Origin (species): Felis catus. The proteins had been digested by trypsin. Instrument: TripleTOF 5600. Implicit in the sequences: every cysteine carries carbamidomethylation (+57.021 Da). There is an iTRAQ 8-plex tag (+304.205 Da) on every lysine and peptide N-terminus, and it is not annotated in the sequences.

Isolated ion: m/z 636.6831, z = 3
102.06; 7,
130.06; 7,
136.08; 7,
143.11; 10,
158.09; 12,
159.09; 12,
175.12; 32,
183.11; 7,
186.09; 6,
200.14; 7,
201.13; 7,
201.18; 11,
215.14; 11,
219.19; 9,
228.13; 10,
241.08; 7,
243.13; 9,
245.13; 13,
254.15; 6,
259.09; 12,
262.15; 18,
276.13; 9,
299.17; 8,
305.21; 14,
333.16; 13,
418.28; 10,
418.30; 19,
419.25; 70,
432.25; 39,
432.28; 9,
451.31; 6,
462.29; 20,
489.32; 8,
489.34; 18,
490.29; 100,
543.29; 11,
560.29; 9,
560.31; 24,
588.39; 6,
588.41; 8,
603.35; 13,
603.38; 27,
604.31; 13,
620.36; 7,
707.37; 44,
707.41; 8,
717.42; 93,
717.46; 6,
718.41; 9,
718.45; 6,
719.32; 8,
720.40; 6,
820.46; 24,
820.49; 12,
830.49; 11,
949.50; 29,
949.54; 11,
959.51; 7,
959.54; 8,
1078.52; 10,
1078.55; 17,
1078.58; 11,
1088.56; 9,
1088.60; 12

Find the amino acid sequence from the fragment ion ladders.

Taking the precursor at m/z 636.6831 with its charge of 3+, we get a neutral mass of 1907.027 Da.

y series read C-terminus first; origin at water plus a proton (19.018):
y1 175.12: +156.10 = R
y2 262.15: +87.03 = S
y4 432.25: +170.10 = a gap consistent with A + V, or G + L/I
y5 560.31: +128.06 = Q
y6 707.37: +147.06 = F
y7 820.46: +113.09 = L/I
y8 949.50: +129.04 = E
y9 1078.55: +129.05 = E
Subtract the last y ion from the whole peptide (MH+): 829.48 = an unresolved gap

b series from the N-terminal end, starting value H+ (1.007):
b1 419.25: +418.24 = N with the terminal +304.21
b2 490.29: +71.04 = A
b3 603.38: +113.09 = L/I
b4 717.42: +114.04 = N
b5 830.49: +113.07 = L/I
b6 959.54: +129.05 = E

These steps get as far as NALNLEELFQ<gap 170.10>SR, leaving the gaps open. I and L are not distinguished.

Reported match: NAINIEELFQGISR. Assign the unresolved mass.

GI accounts for the 170.10 gap (calc. 170.106).
Total: 1907.042 Da calculated, 1907.027 Da from the precursor.

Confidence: 99%
Ions assigned:
m/z 490.29: b2
m/z 717.42: b4
m/z 419.25: b1
m/z 707.37: y6
m/z 432.25: y4
m/z 175.12: y1
m/z 949.50: y8
m/z 603.38: b3
m/z 820.46: y7
m/z 560.31: y5
m/z 462.29: a2
m/z 262.15: y2
m/z 1078.55: y9
m/z 245.13: y2-NH3
m/z 333.16: FQG internal
m/z 259.09: EE internal
m/z 158.09: y1-NH3
m/z 830.49: b5
m/z 543.29: y5-NH3
m/z 228.13: IN internal
m/z 276.13: FQ internal
m/z 299.17: AIN internal
m/z 959.54: b6
m/z 102.06: imm E
m/z 200.14: IN-CO internal
m/z 241.08: EE-H2O internal
m/z 186.09: QG internal